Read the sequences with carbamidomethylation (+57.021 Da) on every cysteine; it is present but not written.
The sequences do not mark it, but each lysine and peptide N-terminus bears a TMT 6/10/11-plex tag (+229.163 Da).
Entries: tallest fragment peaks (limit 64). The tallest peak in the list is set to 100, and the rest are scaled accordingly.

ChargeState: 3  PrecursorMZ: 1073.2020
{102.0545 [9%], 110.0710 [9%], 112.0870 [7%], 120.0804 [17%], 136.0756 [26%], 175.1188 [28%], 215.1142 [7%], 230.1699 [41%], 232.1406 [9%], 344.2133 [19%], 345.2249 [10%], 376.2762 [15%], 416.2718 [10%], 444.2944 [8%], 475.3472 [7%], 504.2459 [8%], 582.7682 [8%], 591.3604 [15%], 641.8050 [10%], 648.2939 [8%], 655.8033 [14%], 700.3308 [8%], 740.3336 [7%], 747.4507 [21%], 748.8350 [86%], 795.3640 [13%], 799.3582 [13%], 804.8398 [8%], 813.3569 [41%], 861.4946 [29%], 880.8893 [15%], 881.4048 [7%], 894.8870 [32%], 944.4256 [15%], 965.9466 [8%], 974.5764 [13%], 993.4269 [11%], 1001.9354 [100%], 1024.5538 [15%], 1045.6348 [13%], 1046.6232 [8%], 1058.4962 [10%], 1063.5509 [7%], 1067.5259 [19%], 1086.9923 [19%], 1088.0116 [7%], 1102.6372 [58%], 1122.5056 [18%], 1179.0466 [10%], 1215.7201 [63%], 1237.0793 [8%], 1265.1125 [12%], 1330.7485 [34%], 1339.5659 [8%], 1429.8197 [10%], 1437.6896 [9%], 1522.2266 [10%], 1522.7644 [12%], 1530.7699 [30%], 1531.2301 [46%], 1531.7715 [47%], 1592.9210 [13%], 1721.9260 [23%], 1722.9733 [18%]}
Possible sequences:
#1 NCGSFTREEADEYVDIGALNGVFVLGR, probability 99%
Formula: C137[13C]4H218N37[15N]O46S | Explained intensity: 71% | Bond coverage: 20 of 26 | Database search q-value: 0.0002 | From protein: ATP-citrate synthase (Acly, P16638) | Taxon: Rattus norvegicus | Observed mass: 3216.584 Da | Stretches of unproven order: G3-S4, T6-E9, A10-D11, G21-V22
Identified fragments:
{102.0545 [9%] immonium E, 110.0710 [9%] ?, 112.0870 [7%] immonium R-NH3, 120.0804 [17%] immonium F, 136.0756 [26%] immonium Y, 175.1188 [28%] y1, 215.1142 [7%] y2-NH3, 230.1699 [41%] cleaved tag, 232.1406 [9%] y2, 344.2133 [19%] b1, 345.2249 [10%] y3, 376.2762 [15%] ?, 416.2718 [10%] ?, 444.2944 [8%] y4, 475.3472 [7%] ?, 504.2459 [8%] b2, 582.7682 [8%] b8-NH3++, 591.3604 [15%] y5, 641.8050 [10%] ?, 648.2939 [8%] b4, 655.8033 [14%] b9++, 700.3308 [8%] ?, 740.3336 [7%] ?, 747.4507 [21%] y7, 748.8350 [86%] b11++, 795.3640 [13%] b5, 799.3582 [13%] ?, 804.8398 [8%] b12-NH3++, 813.3569 [41%] b12++, 861.4946 [29%] y8, 880.8893 [15%] ?, 881.4048 [7%] ?, 894.8870 [32%] b13++, 944.4256 [15%] b14++, 965.9466 [8%] ?, 974.5764 [13%] y9, 993.4269 [11%] b15-NH3++, 1001.9354 [100%] b15++, 1024.5538 [15%] ?, 1045.6348 [13%] ?, 1046.6232 [8%] ?, 1058.4962 [10%] ?, 1063.5509 [7%] ?, 1067.5259 [19%] precursor-NH3+++, 1086.9923 [19%] b17++, 1088.0116 [7%] ?, 1102.6372 [58%] y11, 1122.5056 [18%] b18++, 1179.0466 [10%] b19++, 1215.7201 [63%] y12, 1237.0793 [8%] ?, 1265.1125 [12%] ?, 1330.7485 [34%] y13, 1339.5659 [8%] ?, 1429.8197 [10%] y14, 1437.6896 [9%] y26++, 1522.2266 [10%] b26++, 1522.7644 [12%] ?, 1530.7699 [30%] ?, 1531.2301 [46%] ?, 1531.7715 [47%] ?, 1592.9210 [13%] ?, 1721.9260 [23%] y16, 1722.9733 [18%] ?}

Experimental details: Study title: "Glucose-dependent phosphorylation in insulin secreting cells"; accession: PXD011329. The sample was obtained from Rattus norvegicus. Sample details: strain: INS-1E; material: cell lysate; medium: Krebs-Ringer bicarbonate HEPES buffer; extract: TiO2 phosphopeptide-enriched; multiplexed conditions: high glucose 16.7 mM and low glucose 2.5 mM at 5, 30 and 60 min. The peptides result from digestion with trypsin. The instrument in this experiment was LTQ Orbitrap Elite.